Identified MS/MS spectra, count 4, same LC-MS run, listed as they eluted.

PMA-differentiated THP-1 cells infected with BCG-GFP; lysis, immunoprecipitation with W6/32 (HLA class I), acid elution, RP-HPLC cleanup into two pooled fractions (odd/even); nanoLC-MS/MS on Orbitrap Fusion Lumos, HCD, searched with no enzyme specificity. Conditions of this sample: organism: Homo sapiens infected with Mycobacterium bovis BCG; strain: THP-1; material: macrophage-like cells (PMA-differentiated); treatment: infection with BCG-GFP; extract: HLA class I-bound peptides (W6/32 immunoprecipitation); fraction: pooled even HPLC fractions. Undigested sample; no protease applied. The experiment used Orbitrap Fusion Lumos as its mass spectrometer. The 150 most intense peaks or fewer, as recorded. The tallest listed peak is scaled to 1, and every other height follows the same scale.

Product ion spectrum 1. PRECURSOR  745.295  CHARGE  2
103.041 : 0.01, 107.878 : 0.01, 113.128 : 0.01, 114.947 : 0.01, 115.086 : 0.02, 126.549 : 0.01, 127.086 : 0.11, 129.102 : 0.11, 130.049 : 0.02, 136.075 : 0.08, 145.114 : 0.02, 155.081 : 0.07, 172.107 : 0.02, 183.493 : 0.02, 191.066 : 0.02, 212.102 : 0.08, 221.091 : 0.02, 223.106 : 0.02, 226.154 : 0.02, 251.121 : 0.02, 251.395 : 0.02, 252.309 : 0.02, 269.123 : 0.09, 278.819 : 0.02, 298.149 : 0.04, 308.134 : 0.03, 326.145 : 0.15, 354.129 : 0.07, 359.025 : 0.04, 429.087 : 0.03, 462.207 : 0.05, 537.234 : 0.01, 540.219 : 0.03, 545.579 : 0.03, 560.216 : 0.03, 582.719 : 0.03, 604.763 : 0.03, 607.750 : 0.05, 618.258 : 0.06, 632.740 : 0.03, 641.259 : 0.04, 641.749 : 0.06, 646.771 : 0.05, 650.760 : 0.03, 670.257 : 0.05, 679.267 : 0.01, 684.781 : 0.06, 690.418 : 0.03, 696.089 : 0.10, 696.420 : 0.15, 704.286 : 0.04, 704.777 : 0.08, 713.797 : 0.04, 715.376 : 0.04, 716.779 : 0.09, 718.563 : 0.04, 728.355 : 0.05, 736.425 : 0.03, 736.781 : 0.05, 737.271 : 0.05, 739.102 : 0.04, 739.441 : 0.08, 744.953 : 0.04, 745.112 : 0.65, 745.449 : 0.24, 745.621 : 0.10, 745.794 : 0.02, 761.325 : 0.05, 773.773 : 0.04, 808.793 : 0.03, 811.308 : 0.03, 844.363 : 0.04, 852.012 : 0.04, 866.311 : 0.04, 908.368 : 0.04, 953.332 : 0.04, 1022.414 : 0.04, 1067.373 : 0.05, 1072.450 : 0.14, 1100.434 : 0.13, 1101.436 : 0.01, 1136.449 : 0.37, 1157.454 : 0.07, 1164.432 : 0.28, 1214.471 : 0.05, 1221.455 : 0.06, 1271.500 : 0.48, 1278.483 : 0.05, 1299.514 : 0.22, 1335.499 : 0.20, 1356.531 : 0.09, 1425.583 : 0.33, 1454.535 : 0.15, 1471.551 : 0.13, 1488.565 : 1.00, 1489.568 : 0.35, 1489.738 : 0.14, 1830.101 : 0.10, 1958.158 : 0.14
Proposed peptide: GPGGGPGGSHM(+15.99)GGNYGD (99%)
Modifications: oxidation on M11; Matched intensity: 46%; Residues whose order the peaks leave open: none
Explained peaks: 191.066 is y2, 354.129 is y3, 866.311 is y8, 953.332 is y9, 1067.373 is y11, 1164.432 is y12, 582.719 is y12++, 1221.455 is y13, 1278.483 is y14, 1335.499 is y15, 716.779 is y16++, 155.081 is b2, 212.102 is b3, 269.123 is b4, 326.145 is b5, 537.234 is b8, 761.325 is b10, 908.368 is b11, 1022.414 is b13, 1136.449 is b14, 1299.514 is b15, 1356.531 is b16, 1100.434 is y12-CH4SO, 1157.454 is y13-CH4SO, 1214.471 is y14-CH4SO, 1271.500 is y15-CH4SO, 684.781 is y16-CH4SO++, 308.134 is b5-H2O, 462.207 is b7-H2O, 844.363 is b11-CH4SO, 1072.450 is b14-CH4SO, 560.216 is b14-NH3++, 641.259 is b15-H2O++, 641.749 is b15-NH3++, 670.257 is b16-NH3++, 127.086 is a2, 298.149 is a5, 736.781 is precursor-NH3++, 1489.568 is precursor, 136.075 is imm. Y, 1101.436 is y12-CH4SO iso1

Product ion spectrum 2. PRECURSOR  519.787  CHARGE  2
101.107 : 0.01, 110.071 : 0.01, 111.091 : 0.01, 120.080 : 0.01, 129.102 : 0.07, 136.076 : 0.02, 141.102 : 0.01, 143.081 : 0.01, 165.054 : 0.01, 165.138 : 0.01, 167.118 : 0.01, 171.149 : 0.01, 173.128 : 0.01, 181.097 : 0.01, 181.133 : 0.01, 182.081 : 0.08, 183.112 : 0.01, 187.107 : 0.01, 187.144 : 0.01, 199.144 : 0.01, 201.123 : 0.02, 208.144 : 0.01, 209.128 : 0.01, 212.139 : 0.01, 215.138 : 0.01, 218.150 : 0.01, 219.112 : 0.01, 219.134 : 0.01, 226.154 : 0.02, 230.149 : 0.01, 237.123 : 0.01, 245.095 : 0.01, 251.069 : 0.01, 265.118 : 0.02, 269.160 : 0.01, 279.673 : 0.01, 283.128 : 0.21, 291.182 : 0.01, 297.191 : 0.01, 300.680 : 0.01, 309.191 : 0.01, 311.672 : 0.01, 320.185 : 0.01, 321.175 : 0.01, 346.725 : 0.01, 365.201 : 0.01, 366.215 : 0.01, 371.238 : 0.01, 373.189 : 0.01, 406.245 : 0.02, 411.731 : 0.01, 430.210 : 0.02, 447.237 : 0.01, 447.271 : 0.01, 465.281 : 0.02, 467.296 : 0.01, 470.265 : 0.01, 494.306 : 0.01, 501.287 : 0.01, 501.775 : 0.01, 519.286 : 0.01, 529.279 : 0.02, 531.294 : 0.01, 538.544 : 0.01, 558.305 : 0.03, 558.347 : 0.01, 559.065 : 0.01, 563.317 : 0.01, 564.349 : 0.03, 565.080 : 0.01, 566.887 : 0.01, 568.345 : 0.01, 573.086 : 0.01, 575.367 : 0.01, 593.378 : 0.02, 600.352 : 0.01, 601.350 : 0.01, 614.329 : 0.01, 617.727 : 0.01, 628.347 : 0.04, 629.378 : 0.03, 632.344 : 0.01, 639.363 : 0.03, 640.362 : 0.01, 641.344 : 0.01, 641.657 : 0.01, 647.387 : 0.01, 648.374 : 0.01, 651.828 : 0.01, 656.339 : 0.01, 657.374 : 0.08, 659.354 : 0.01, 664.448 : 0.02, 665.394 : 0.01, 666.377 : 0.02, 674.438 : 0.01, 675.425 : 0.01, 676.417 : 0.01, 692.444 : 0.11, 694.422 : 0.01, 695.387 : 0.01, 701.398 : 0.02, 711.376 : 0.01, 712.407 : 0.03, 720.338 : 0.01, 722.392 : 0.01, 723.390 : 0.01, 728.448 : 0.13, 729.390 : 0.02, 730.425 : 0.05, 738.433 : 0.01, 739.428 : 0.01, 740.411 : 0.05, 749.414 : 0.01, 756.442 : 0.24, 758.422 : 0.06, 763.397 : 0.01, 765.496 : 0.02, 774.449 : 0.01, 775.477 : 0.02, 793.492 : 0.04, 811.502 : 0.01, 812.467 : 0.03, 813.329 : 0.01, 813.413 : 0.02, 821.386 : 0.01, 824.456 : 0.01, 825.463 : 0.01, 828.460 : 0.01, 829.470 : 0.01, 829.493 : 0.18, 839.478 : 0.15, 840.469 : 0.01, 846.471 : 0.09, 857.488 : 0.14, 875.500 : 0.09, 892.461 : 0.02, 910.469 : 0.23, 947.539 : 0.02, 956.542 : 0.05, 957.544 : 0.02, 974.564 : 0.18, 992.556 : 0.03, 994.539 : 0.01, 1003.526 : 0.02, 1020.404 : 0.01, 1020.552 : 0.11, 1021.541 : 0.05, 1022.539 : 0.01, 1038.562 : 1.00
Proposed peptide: KPM(+15.99)GKVVTY (99%)
Modifications: oxidation on M3; Matched intensity: 69%; Residues whose order the peaks leave open: none
Explained peaks: 182.081 is y1, 283.128 is y2, 666.377 is y6, 813.413 is y7, 910.469 is y8, 226.154 is b2, 373.189 is b3, 430.210 is b4, 558.305 is b5, 657.374 is b6, 756.442 is b7, 857.488 is b8, 265.118 is y2-H2O, 648.374 is y6-H2O, 749.414 is y7-CH4SO, 846.471 is y8-CH4SO, 892.461 is y8-H2O, 208.144 is b2-H2O, 209.128 is b2-NH3, 309.191 is b3-CH4SO, 366.215 is b4-CH4SO, 494.306 is b5-CH4SO, 593.378 is b6-CH4SO, 639.363 is b6-H2O, 320.185 is b6-H2O++, 692.444 is b7-CH4SO, 738.433 is b7-H2O, 793.492 is b8-CH4SO, 839.478 is b8-H2O, 840.469 is b8-NH3, 101.107 is a1, 629.378 is a6, 728.448 is a7, 829.493 is a8, 1038.562 is precursor, 529.279 is int(PM(+15.99)GKV), 628.347 is int(PM(+15.99)GKVV), 136.076 is imm. Y, 640.362 is b6-H2O iso1

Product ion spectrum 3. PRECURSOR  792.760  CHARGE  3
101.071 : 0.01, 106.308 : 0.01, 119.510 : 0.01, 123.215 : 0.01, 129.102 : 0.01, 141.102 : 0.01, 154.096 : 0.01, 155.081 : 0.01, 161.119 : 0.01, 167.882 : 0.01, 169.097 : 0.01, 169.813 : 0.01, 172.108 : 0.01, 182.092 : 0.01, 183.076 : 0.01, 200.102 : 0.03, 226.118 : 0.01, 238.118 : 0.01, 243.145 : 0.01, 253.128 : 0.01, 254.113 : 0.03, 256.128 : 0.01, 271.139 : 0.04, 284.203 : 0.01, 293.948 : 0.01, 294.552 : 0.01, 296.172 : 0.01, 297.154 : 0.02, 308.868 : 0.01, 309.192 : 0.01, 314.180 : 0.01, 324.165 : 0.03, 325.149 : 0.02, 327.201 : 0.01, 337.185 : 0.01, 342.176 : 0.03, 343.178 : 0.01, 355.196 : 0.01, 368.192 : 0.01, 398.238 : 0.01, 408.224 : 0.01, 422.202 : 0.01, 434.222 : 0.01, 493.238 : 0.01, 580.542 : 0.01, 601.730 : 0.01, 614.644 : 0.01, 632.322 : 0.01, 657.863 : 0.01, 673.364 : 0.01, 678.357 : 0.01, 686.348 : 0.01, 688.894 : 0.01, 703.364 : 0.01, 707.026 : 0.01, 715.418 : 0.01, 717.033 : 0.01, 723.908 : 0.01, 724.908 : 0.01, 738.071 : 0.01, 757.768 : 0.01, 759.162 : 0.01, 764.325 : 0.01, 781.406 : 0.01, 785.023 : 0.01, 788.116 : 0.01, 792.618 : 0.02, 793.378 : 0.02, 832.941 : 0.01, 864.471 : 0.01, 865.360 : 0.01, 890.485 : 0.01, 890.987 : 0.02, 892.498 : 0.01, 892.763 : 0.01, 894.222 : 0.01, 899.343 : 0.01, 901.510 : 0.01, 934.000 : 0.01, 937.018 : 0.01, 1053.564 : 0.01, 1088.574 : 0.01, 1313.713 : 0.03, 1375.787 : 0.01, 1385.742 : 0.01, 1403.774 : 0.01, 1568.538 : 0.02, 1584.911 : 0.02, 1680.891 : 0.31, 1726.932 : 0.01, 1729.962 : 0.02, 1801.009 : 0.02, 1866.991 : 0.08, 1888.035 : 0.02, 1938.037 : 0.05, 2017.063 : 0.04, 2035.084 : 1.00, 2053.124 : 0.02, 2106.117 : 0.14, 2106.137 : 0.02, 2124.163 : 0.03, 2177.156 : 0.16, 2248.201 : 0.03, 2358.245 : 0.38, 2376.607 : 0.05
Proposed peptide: QAAAPASVPAQAPKRTQAPTKASE (90%)
Modifications: none; Matched intensity: 69%; Residues whose order the peaks leave open: P9-A12, P13-K14, R15-Q17, P19-T20, K21-E24
Explained peaks: 434.222 is y4, 632.322 is y6, 703.364 is y7, 1088.574 is y10, 1313.713 is y12, 1680.891 is y16, 890.485 is y17++, 1866.991 is y18, 934.000 is y18++, 1938.037 is y19, 2035.084 is y20, 2106.137 is y21, 1053.564 is y21++, 2177.156 is y22, 2248.201 is y23, 200.102 is b2, 271.139 is b3, 342.176 is b4, 2017.063 is y20-H2O, 182.092 is b2-H2O, 183.076 is b2-NH3, 253.128 is b3-H2O, 254.113 is b3-NH3, 324.165 is b4-H2O, 325.149 is b4-NH3, 422.202 is b5-NH3, 493.238 is b6-NH3, 678.357 is b8-H2O, 1726.932 is b18-H2O, 2053.124 is b21-H2O, 2124.163 is b22-H2O, 101.071 is a1, 172.108 is a2, 243.145 is a3, 314.180 is a4, 141.102 is int(AP-CO), 169.097 is int(AP), 238.118 is int(PAS-H2O), 256.128 is int(PAS), 297.154 is int(PAQ), 309.192 is int(PTK-H2O), 327.201 is int(PTK), 355.196 is int(PASV), 368.192 is int(PAQA), 398.238 is int(APTK), 343.178 is b4 iso1, 890.987 is y17++ iso1

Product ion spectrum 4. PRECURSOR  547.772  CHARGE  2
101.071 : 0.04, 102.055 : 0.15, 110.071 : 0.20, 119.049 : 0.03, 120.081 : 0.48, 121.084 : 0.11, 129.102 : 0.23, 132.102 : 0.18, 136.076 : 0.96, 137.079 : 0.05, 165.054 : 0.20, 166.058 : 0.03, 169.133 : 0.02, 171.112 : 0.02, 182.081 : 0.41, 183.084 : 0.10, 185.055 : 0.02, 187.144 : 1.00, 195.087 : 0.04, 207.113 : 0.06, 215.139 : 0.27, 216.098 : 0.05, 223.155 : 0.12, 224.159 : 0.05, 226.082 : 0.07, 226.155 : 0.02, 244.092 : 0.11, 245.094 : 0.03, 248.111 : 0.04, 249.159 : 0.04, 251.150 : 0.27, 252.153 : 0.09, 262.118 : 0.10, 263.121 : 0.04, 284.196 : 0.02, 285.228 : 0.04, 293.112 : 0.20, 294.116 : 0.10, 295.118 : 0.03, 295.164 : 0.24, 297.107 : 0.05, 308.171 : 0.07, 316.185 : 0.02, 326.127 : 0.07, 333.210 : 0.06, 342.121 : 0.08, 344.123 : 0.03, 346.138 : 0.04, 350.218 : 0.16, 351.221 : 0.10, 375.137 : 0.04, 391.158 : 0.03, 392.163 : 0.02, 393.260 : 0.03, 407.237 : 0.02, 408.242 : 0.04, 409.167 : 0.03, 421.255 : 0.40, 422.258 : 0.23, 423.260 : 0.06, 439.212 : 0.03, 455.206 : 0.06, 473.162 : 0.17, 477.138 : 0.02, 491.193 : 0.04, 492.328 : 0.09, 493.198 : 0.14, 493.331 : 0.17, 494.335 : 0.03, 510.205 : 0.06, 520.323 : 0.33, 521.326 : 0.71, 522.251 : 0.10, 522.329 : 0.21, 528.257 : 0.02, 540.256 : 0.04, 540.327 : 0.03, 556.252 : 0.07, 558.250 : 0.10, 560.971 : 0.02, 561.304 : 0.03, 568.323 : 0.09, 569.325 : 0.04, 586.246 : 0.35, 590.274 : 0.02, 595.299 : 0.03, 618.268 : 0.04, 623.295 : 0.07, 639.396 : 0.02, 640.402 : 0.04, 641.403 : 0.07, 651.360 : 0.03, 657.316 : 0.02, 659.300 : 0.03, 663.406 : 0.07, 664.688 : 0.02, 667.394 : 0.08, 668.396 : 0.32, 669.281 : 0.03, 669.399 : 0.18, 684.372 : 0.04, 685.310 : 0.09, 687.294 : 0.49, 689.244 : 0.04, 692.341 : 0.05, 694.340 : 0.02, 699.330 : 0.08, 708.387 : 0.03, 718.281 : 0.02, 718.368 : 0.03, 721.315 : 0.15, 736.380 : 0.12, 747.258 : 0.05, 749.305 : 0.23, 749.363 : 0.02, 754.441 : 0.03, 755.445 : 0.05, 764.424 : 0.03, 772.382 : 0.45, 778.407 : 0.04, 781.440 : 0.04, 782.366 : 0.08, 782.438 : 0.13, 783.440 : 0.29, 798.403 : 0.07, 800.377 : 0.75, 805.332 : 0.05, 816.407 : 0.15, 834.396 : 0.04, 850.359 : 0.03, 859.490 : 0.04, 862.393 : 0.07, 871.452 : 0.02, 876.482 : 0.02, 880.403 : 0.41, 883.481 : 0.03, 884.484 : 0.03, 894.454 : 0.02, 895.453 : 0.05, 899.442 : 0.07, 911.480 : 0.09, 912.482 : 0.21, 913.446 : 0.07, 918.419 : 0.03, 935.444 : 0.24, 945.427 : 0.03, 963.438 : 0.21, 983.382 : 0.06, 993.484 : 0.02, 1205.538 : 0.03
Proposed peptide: TLMGHM(+15.99)LYL (95%)
Modifications: oxidation on M6; Matched intensity: 39%; Residues whose order the peaks leave open: none
Explained peaks: 132.102 is y1, 295.164 is y2, 692.341 is y5, 749.363 is y6, 880.403 is y7, 993.484 is y8, 215.139 is b2, 540.256 is b5, 687.294 is b6, 800.377 is b7, 963.438 is b8, 816.407 is y7-CH4SO, 522.251 is b5-H2O, 623.295 is b6-CH4SO, 669.281 is b6-H2O, 736.380 is b7-CH4SO, 782.366 is b7-H2O, 899.442 is b8-CH4SO, 945.427 is b8-H2O, 187.144 is a2, 659.300 is a6, 772.382 is a7, 935.444 is a8, 326.127 is int(MGH), 342.121 is int(GHM(+15.99)), 439.212 is int(LMGH), 455.206 is int(GHM(+15.99)L), 473.162 is int(MGHM(+15.99)), 110.071 is imm. H, 136.076 is imm. Y, 137.079 is imm. Y iso1